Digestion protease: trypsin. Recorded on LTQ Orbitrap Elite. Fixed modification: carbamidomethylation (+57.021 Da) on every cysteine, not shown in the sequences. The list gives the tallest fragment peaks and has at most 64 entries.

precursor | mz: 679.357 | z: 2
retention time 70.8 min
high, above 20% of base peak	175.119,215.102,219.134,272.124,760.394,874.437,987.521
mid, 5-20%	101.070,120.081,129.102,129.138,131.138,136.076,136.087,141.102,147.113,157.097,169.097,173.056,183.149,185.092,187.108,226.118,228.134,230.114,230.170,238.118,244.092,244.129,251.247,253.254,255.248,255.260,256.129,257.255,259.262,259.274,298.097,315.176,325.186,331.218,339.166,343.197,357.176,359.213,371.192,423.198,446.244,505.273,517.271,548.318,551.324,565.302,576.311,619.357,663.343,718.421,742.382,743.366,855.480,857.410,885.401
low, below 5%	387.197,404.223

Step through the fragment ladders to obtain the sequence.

From precursor m/z 679.357 and charge 2+, the neutral mass comes to 1356.699 Da.

y ions in order from the C-terminus, measured from water plus a proton (19.018):
y1 175.119: +156.101 = R
y3 404.223: +229.104 = a gap consistent with Q + T
y4 505.273: +101.050 = T
y5 576.311: +71.038 = A
y6 663.343: +87.032 = S
y7 760.394: +97.051 = P
y8 874.437: +114.043 = N
y9 987.521: +113.084 = L/I
MH+ exceeds the last y ion by 370.19, corresponding to a stretch that the mass alone does not identify

Reading from the N-terminal end, the b series starts at a proton (1.007):
b2 215.102: +214.095 = a gap consistent with D + V
b3 272.124: +57.022 = G
b4 371.192: +99.068 = V

Result: [214.095]GVLNPSAT[229.104]R, incomplete where a mass is shown. I and L are not distinguished.

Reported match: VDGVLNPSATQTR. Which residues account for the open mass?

VD weighs 214.095, for the gap of 214.095.
QT weighs 229.106, for the gap of 229.104.
The peptide's calculated mass is 1356.700 Da.

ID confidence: 0.99
Labelled peaks: 175.119 y1; 404.223 y3; 505.273 y4; 576.311 y5; 663.343 y6; 760.394 y7; 874.437 y8; 987.521 y9; 215.102 b2; 272.124 b3; 371.192 b4; 387.197 y3-NH3; 742.382 y7-H2O; 743.366 y7-NH3; 857.410 y8-NH3; 187.108 a2; 244.129 a3; 343.197 a4; 129.102 int. GV-CO; 157.097 int. GV; 173.056 int. DG; 185.092 int. PS; 228.134 int. LN; 230.114 int. TQ; 238.118 int. PSA-H2O; 256.129 int. PSA; 325.186 int. LNP; 357.176 int. PSAT; 101.070 immonium Q